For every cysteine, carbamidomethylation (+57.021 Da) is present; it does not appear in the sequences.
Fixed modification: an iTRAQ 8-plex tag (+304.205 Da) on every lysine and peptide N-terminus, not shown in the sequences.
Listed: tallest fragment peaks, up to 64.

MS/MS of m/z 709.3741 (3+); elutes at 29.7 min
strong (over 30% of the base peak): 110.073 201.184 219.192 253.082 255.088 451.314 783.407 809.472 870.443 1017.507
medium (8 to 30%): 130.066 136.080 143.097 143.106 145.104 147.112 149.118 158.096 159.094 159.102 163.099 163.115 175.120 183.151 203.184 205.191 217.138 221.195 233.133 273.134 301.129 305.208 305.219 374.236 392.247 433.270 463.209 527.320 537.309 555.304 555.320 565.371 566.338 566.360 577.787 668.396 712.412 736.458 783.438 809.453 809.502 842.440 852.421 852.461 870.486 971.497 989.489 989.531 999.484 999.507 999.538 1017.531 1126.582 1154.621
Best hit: SYLDSFHYPFNK (prob. 99%)
Modifications: only the fixed ones; Theoretical neutral mass: 2125.1094 Da; Mass error: -4.2 ppm; Backbone bonds with an ion: 11 of 11; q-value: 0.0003; Observed mass: 2125.100 Da
Assignments: 451.31: y1, 565.37: y2, 712.41: y3, 809.47: y4, 392.25: b1, 555.30: b2, 668.40: b3, 783.41: b4, 870.44: b5, 1017.53: b6, 577.79: b7(2+), 852.42: b5-18, 999.51: b6-18, 527.32: a2, 110.07: H immonium, 305.21: tag ion

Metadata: The sample was sourced from Arachis hypogaea. Sample conditions: run type: fraction series; material: shell; extract: high-pH reversed-phase peptide fraction; itraq channels: mixed treatment conditions. Protease used: trypsin. The spectra were recorded on TripleTOF 5600.